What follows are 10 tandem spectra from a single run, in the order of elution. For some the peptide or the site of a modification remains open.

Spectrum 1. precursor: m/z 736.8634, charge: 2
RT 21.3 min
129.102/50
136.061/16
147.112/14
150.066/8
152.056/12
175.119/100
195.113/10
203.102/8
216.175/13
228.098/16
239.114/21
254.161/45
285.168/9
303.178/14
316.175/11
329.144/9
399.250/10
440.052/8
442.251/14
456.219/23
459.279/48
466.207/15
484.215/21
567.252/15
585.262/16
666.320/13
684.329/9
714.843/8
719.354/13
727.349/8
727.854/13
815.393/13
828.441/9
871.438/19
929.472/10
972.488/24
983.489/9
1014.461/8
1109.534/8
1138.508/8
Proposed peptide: GSTTHTVNTDQRR [0.90]
Formula: C57H97N23O23
Calculated mass: 1471.7128 Da
Cleavages seen: 5 of 12
Precursor neutral mass: 1471.712 Da
Cleavage: one end was not made by the enzyme
Residues whose order the peaks leave open: G1-H5, N8-D10, Q11-R12
Assignments:
129.102/50 <none>
136.061/16 <none>
147.112/14 <none>
150.066/8 <none>
152.056/12 <none>
175.119/100 <y1>
195.113/10 <none>
203.102/8 <internal TT>
216.175/13 <none>
228.098/16 <b3-H2O>
239.114/21 <internal TH>
254.161/45 <none>
285.168/9 <internal QR>
303.178/14 <none>
316.175/11 <none>
329.144/9 <b4-H2O>
399.250/10 <none>
440.052/8 <none>
442.251/14 <y3-NH3>
456.219/23 <a5>
459.279/48 <y3>
466.207/15 <b5-H2O>
484.215/21 <b5>
567.252/15 <b6-H2O>
585.262/16 <b6>
666.320/13 <b7-H2O>
684.329/9 <b7>
714.843/8 <none>
719.354/13 <none>
727.349/8 <none>
727.854/13 <p-H2O++>
815.393/13 <none>
828.441/9 <none>
871.438/19 <y7-NH3>
929.472/10 <none>
972.488/24 <y8-NH3>
983.489/9 <none>
1014.461/8 <none>
1109.534/8 <y9-NH3>
1138.508/8 <none>

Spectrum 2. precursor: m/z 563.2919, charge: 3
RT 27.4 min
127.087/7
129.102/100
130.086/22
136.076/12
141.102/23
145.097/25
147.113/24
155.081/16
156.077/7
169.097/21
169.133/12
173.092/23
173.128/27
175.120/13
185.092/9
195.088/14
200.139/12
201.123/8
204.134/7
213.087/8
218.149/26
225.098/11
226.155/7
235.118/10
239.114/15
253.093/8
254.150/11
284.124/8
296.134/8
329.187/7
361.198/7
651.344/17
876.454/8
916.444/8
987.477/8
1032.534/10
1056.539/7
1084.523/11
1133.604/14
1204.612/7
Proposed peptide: ATVDPATGVGRTGSAEAK [0.90]
Formula: C69H118N22O27
Calculated mass: 1686.8537 Da
Cleavages seen: 8 of 17
Precursor neutral mass: 1686.854 Da
Cleavage: one end was not made by the enzyme
Residues whose order the peaks leave open: A1-T2, V3-D4, G8-V9, G10-E16
Assignments:
127.087/7 <none>
129.102/100 <y1-H2O>
130.086/22 <y1-NH3>
136.076/12 <none>
141.102/23 <none>
145.097/25 <a2>
147.113/24 <y1>
155.081/16 <b2-H2O>
156.077/7 <none>
169.097/21 <none>
169.133/12 <none>
173.092/23 <b2>
173.128/27 <none>
175.120/13 <none>
185.092/9 <none>
195.088/14 <none>
200.139/12 <y2-H2O>
201.123/8 <y2-NH3>
204.134/7 <none>
213.087/8 <none>
218.149/26 <y2>
225.098/11 <none>
226.155/7 <none>
235.118/10 <none>
239.114/15 <none>
253.093/8 <none>
254.150/11 <b3-H2O>
284.124/8 <internal DPA>
296.134/8 <none>
329.187/7 <y3-H2O>
361.198/7 <none>
651.344/17 <y14++>
876.454/8 <y9>
916.444/8 <none>
987.477/8 <none>
1032.534/10 <y11>
1056.539/7 <none>
1084.523/11 <none>
1133.604/14 <y12>
1204.612/7 <y13>

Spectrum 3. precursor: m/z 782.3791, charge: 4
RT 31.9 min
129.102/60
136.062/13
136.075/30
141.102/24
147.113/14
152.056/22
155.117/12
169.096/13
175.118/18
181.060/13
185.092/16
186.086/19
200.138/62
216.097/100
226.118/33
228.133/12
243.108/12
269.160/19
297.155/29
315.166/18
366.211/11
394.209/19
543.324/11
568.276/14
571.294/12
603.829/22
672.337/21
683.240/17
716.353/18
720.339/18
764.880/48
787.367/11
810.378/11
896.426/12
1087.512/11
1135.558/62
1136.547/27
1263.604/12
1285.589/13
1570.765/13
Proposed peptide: SQVSNDRPGSSLGQGQPPAGAPAASHTHTASR [0.90]
Formula: C127H204N46O47
Calculated mass: 3125.4987 Da
Cleavages seen: 12 of 31
Precursor neutral mass: 3125.487 Da
Cleavage: one end was not made by the enzyme
Residues whose order the peaks leave open: S1-Q2, S4-R7, P8-G13, Q14-Q16, P18-A19, G20-A21, P22-A24, S25-H26, H28-S31
Assignments:
129.102/60 <none>
136.062/13 <none>
136.075/30 <none>
141.102/24 <internal PA-CO>
147.113/14 <none>
152.056/22 <none>
155.117/12 <none>
169.096/13 <internal PA>
175.118/18 <y1>
181.060/13 <none>
185.092/16 <none>
186.086/19 <internal GQ>
200.138/62 <internal QV-CO>
216.097/100 <b2>
226.118/33 <internal QP>
228.133/12 <internal QV>
243.108/12 <internal GQG>
269.160/19 <none>
297.155/29 <b3-H2O>
315.166/18 <b3>
366.211/11 <none>
394.209/19 <none>
543.324/11 <none>
568.276/14 <y11++>
571.294/12 <y5>
603.829/22 <none>
672.337/21 <y6>
683.240/17 <none>
716.353/18 <y15++>
720.339/18 <none>
764.880/48 <y16++>
787.367/11 <b7>
810.378/11 <none>
896.426/12 <y8>
1087.512/11 <none>
1135.558/62 <y11>
1136.547/27 <none>
1263.604/12 <y13>
1285.589/13 <b13>
1570.765/13 <none>

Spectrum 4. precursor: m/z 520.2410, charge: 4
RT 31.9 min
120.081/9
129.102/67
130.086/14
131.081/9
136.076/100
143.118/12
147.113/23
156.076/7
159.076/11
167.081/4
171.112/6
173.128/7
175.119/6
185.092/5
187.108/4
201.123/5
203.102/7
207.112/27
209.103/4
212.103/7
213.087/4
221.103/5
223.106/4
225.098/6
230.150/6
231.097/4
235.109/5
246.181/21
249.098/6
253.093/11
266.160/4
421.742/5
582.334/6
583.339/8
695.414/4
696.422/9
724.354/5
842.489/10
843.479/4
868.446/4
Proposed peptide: YASAVEDHYKDDHSVDVK [0.60]
Precursor neutral mass: 2076.935 Da
Assignments:
120.081/9 <none>
129.102/67 <y1-H2O>
130.086/14 <y1-NH3>
131.081/9 <internal AS-CO>
136.076/100 <immonium Y>
143.118/12 <internal AV-CO>
147.113/23 <y1>
156.076/7 <none>
159.076/11 <internal AS>
167.081/4 <none>
171.112/6 <internal AV>
173.128/7 <none>
175.119/6 <none>
185.092/5 <none>
187.108/4 <internal SV>
201.123/5 <none>
203.102/7 <none>
207.112/27 <a2>
209.103/4 <none>
212.103/7 <none>
213.087/4 <none>
221.103/5 <none>
223.106/4 <none>
225.098/6 <internal HS>
230.150/6 <none>
231.097/4 <none>
235.109/5 <b2>
246.181/21 <y2>
249.098/6 <none>
253.093/11 <internal DH>
266.160/4 <none>
421.742/5 <none>
582.334/6 <none>
583.339/8 <none>
695.414/4 <none>
696.422/9 <none>
724.354/5 <none>
842.489/10 <none>
843.479/4 <none>
868.446/4 <none>

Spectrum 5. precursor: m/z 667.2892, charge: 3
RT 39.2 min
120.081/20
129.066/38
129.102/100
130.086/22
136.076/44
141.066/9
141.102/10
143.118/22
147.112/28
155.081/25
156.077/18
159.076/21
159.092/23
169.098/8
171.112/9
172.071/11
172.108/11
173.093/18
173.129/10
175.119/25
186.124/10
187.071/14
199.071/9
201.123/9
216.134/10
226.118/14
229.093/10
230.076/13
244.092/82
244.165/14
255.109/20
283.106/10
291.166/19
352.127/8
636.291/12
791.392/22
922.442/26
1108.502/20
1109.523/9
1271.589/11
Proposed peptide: AGDAGNGADYWMSRQEGSK [0.90]
Formula: C82H122N26O31S
Calculated mass: 1998.8490 Da
Cleavages seen: 8 of 18
Precursor neutral mass: 1998.846 Da
Cleavage: one end was not made by the enzyme
Residues whose order the peaks leave open: A1-G2, A4-D9, S13-E16, G17-S18
Assignments:
120.081/20 <none>
129.066/38 <b2>
129.102/100 <y1-H2O>
130.086/22 <y1-NH3>
136.076/44 <immonium Y>
141.066/9 <none>
141.102/10 <none>
143.118/22 <none>
147.112/28 <y1>
155.081/25 <none>
156.077/18 <none>
159.076/21 <internal DA-CO>
159.092/23 <immonium W>
169.098/8 <none>
171.112/9 <none>
172.071/11 <internal GN>
172.108/11 <none>
173.093/18 <none>
173.129/10 <none>
175.119/25 <none>
186.124/10 <none>
187.071/14 <internal DA>
199.071/9 <none>
201.123/9 <none>
216.134/10 <y2-H2O>
226.118/14 <none>
229.093/10 <internal GNG>
230.076/13 <none>
244.092/82 <b3>
244.165/14 <none>
255.109/20 <none>
283.106/10 <none>
291.166/19 <y3>
352.127/8 <none>
636.291/12 <y10++>
791.392/22 <y7>
922.442/26 <y8>
1108.502/20 <y9>
1109.523/9 <none>
1271.589/11 <y10>

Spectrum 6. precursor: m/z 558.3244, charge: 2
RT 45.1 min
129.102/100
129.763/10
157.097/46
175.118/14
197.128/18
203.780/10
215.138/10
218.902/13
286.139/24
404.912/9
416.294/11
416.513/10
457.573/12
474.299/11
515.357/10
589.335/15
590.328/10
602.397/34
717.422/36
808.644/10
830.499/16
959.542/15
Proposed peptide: GVEDVILSKR [0.55]
Precursor neutral mass: 1114.634 Da
Assignments:
129.102/100 <a2>
129.763/10 <none>
157.097/46 <b2>
175.118/14 <y1>
197.128/18 <none>
203.780/10 <none>
215.138/10 <none>
218.902/13 <none>
286.139/24 <b3>
404.912/9 <none>
416.294/11 <none>
416.513/10 <none>
457.573/12 <none>
474.299/11 <none>
515.357/10 <none>
589.335/15 <none>
590.328/10 <none>
602.397/34 <none>
717.422/36 <none>
808.644/10 <none>
830.499/16 <y7>
959.542/15 <y8>

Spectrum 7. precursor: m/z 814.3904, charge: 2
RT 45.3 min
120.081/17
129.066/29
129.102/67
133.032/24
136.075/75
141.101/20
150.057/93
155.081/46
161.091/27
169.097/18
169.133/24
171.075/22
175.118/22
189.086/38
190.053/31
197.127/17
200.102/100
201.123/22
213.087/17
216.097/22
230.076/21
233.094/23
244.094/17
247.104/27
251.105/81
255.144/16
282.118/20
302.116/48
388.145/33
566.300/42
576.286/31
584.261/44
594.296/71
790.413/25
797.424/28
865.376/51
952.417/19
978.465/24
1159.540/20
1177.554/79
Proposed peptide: GAALGSHPVTGNDLSTM [0.90]
Formula: C67H110N20O25S
Calculated mass: 1626.7672 Da
Cleavages seen: 7 of 16
Precursor neutral mass: 1626.766 Da
Cleavage: one end was not made by the enzyme
Residues whose order the peaks leave open: G1-A2, L4-H7, P8-V9, T10-D13, L14-S15
Assignments:
120.081/17 <none>
129.066/29 <b2>
129.102/67 <none>
133.032/24 <none>
136.075/75 <none>
141.101/20 <none>
150.057/93 <y1>
155.081/46 <none>
161.091/27 <none>
169.097/18 <none>
169.133/24 <none>
171.075/22 <none>
175.118/22 <none>
189.086/38 <none>
190.053/31 <none>
197.127/17 <none>
200.102/100 <b3>
201.123/22 <none>
213.087/17 <none>
216.097/22 <none>
230.076/21 <none>
233.094/23 <y2-H2O>
244.094/17 <none>
247.104/27 <none>
251.105/81 <y2>
255.144/16 <none>
282.118/20 <internal GSH>
302.116/48 <none>
388.145/33 <internal TGND>
566.300/42 <a7>
576.286/31 <b7-H2O>
584.261/44 <internal PVTGND>
594.296/71 <b7>
790.413/25 <b9>
797.424/28 <none>
865.376/51 <none>
952.417/19 <none>
978.465/24 <none>
1159.540/20 <b13-H2O>
1177.554/79 <b13>

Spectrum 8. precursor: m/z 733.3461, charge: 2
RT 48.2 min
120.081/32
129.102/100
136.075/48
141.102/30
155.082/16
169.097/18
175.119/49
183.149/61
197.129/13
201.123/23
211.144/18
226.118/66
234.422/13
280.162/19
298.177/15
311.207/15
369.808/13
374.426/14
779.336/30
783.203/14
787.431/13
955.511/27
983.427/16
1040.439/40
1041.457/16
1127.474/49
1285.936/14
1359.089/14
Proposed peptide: AGPLSGGFGNGFNDR [0.90]
Formula: C63H92N20O21
Calculated mass: 1464.6746 Da
Cleavages seen: 6 of 14
Precursor neutral mass: 1464.678 Da
Cleavage: one end was not made by the enzyme
Residues whose order the peaks leave open: A1-P3, G7-F8, G9-D14
Assignments:
120.081/32 <immonium F>
129.102/100 <none>
136.075/48 <none>
141.102/30 <none>
155.082/16 <none>
169.097/18 <none>
175.119/49 <y1>
183.149/61 <none>
197.129/13 <none>
201.123/23 <none>
211.144/18 <none>
226.118/66 <b3>
234.422/13 <none>
280.162/19 <none>
298.177/15 <none>
311.207/15 <none>
369.808/13 <none>
374.426/14 <none>
779.336/30 <y7>
783.203/14 <none>
787.431/13 <none>
955.511/27 <none>
983.427/16 <y9>
1040.439/40 <y10>
1041.457/16 <none>
1127.474/49 <y11>
1285.936/14 <none>
1359.089/14 <none>

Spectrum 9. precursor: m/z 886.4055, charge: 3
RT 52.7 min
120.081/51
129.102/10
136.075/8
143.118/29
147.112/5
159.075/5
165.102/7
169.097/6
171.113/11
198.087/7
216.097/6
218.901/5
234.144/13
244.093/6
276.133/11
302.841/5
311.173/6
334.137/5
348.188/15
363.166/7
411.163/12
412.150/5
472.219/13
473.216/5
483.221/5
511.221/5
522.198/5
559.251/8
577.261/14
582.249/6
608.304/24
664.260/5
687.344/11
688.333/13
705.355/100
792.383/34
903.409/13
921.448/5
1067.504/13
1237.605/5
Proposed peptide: GIEGGNAAFDSGGEGTGLFQSPPYNSK [0.90]
Formula: C115H169N31O42
Calculated mass: 2656.2041 Da
Cleavages seen: 9 of 26
Precursor neutral mass: 2656.195 Da
Cleavage: one end was not made by the enzyme
Residues whose order the peaks leave open: G1-I2, E3-T16, G17-L18, F19-Q20, P23-Y24
Assignments:
120.081/51 <immonium F>
129.102/10 <y1-H2O>
136.075/8 <immonium Y>
143.118/29 <a2>
147.112/5 <y1>
159.075/5 <internal GT>
165.102/7 <none>
169.097/6 <none>
171.113/11 <b2>
198.087/7 <internal QS-H2O>
216.097/6 <internal QS>
218.901/5 <none>
234.144/13 <y2>
244.093/6 <internal EGG>
276.133/11 <internal FQ>
302.841/5 <none>
311.173/6 <none>
334.137/5 <internal AFD>
348.188/15 <y3>
363.166/7 <internal FQS>
411.163/12 <none>
412.150/5 <none>
472.219/13 <internal PPYN>
473.216/5 <none>
483.221/5 <none>
511.221/5 <b6-NH3>
522.198/5 <none>
559.251/8 <internal PPYNS>
577.261/14 <none>
582.249/6 <b7-NH3>
608.304/24 <y5>
664.260/5 <none>
687.344/11 <y6-H2O>
688.333/13 <y6-NH3>
705.355/100 <y6>
792.383/34 <y7>
903.409/13 <y8-NH3>
921.448/5 <none>
1067.504/13 <y9>
1237.605/5 <y11>

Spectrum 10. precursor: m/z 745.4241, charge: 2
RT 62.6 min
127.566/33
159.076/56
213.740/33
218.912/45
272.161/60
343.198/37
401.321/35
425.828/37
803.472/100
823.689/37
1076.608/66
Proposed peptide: SALAASSVPSLLFAR [0.90]
Formula: C67H112N18O20
Calculated mass: 1488.8300 Da
Cleavages seen: 5 of 14
Precursor neutral mass: 1488.834 Da
Cleavage: one end was not made by the enzyme
Residues whose order the peaks leave open: S1-A2, S6-V8, P9-R15
Assignments:
127.566/33 <none>
159.076/56 <b2>
213.740/33 <none>
218.912/45 <none>
272.161/60 <b3>
343.198/37 <b4>
401.321/35 <none>
425.828/37 <none>
803.472/100 <y7>
823.689/37 <none>
1076.608/66 <y10>

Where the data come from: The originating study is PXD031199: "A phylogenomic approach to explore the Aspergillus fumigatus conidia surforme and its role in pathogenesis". Experimental condition: material: conidial surface peptides (trypsin shaving); medium: potato dextrose agar. Proteins were proteolysed with trypsin. MS/MS acquired on Q Exactive HF.